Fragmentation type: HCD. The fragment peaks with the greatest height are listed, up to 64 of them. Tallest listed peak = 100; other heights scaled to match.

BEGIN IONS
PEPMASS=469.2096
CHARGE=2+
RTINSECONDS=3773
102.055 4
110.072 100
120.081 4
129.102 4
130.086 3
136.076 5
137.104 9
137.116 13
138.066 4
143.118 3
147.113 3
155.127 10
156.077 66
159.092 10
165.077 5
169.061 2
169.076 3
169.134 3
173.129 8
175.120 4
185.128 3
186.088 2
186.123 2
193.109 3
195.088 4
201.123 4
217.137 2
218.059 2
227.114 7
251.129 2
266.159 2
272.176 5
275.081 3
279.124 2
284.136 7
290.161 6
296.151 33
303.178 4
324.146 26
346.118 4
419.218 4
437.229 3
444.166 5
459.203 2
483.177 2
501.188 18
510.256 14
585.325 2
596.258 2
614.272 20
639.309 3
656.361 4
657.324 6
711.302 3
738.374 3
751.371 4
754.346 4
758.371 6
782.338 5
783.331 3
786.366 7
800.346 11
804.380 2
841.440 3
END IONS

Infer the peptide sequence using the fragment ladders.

With a charge of 2+, the precursor at m/z 469.2096 amounts to 936.405 Da as a neutral molecule.

We read the y series from the C-terminus, starting from water plus a proton (19.018):
y1 156.077: +137.059 = H
y2 227.114: +71.037 = A
y3 284.136: +57.022 = G
y4 444.166: +160.030 = C(+57.02)
y5 501.188: +57.022 = G
y6 614.272: +113.084 = L/I
y7 800.346: +186.074 = W
End of the y ladder to MH+: 137.07 = H

b series, reading in from the N-terminus, initial value a proton (1.007):
b2 324.146: +323.139 = a mass that would fit H + W
b3 437.229: +113.083 = L/I
b(n) 711.302: +274.073 = a mass that would fit C(+57.02) + N
b(n) 782.338: +71.036 = A
Between the last b ion and the whole peptide (MH+ - H2O): 137.06 = H

Match: HWIGC[+57.0215]GAH, calculated mass 936.402 Da. Telling L from I takes more than these masses.

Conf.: 0.99
Assigned peaks: 110.072: immonium H; 138.066: y1-H2O+; 156.077: y1+; 159.092: immonium W; 218.059: internal GC[+57.0215]; 227.114: y2+; 275.081: internal GC[+57.0215]G; 284.136: y3+; 296.151: a2+; 324.146: b2+; 346.118: internal GC[+57.0215]GA; 419.218: b3-H2O+; 437.229: b3+; 444.166: y4+; 501.188: y5+; 614.272: y6+; 711.302: b6+; 754.346: a7+; 782.338: b7+; 800.346: y7+